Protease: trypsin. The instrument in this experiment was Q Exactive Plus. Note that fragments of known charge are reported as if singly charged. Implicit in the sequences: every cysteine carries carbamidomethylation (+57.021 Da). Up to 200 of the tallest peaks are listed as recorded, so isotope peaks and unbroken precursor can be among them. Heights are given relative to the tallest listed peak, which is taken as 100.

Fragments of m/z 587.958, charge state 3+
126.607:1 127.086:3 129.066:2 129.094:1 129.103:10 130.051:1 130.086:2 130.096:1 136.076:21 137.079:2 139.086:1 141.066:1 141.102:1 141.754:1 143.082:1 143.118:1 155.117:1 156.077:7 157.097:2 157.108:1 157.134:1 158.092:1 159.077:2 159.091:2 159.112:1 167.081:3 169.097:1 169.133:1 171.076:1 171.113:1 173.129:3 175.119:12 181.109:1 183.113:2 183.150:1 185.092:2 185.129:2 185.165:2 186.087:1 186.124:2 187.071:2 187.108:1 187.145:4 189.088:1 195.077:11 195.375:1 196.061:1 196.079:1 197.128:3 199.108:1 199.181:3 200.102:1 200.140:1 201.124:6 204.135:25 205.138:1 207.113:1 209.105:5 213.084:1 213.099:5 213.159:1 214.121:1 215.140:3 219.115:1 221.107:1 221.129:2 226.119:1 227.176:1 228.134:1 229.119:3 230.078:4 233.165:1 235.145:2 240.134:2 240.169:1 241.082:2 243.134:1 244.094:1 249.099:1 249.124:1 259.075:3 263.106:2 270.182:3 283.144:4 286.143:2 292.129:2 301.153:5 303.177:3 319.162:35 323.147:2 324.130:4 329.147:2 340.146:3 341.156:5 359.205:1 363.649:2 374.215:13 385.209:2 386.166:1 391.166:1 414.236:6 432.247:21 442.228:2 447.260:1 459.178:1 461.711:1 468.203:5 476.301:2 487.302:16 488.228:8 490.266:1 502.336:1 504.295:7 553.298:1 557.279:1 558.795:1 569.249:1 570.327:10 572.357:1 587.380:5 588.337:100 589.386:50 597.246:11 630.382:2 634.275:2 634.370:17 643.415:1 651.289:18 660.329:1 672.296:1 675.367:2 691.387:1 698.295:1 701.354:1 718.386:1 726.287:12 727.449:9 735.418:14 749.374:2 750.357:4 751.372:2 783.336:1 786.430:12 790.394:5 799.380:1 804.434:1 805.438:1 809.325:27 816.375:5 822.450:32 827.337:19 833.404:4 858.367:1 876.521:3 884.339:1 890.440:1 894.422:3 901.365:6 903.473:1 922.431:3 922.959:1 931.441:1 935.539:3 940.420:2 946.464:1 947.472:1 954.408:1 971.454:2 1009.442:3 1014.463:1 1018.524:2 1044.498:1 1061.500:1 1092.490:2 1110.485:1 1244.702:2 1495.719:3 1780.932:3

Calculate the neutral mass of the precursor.
It is 1760.852 Da, since (m/z − 1.00728) × 3 gives that value.

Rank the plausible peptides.
#1 HAMQEETLSTFLAQR: 0.99

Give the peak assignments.
175.119 -> y1, 303.177 -> y2, 374.215 -> y3, 487.302 -> y4, 634.370 -> y5, 735.418 -> y6, 822.450 -> y7, 935.539 -> y8, 209.105 -> b2, 340.146 -> b3, 468.203 -> b4, 597.246 -> b5, 726.287 -> b6, 363.649 -> b6^2+, 827.337 -> b7, 940.420 -> b8, 157.108 -> y1-18, 158.092 -> y1-17, 718.386 -> y6-17, 359.205 -> y6-18^2+, 804.434 -> y7-18, 809.325 -> b7-18, 461.711 -> b8-18^2+, 1009.442 -> b9-18, 1110.485 -> b10-18, 181.109 -> a2, 569.249 -> a5, 698.295 -> a6

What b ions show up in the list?
b2, b3, b4, b5, b6, b7 and b8.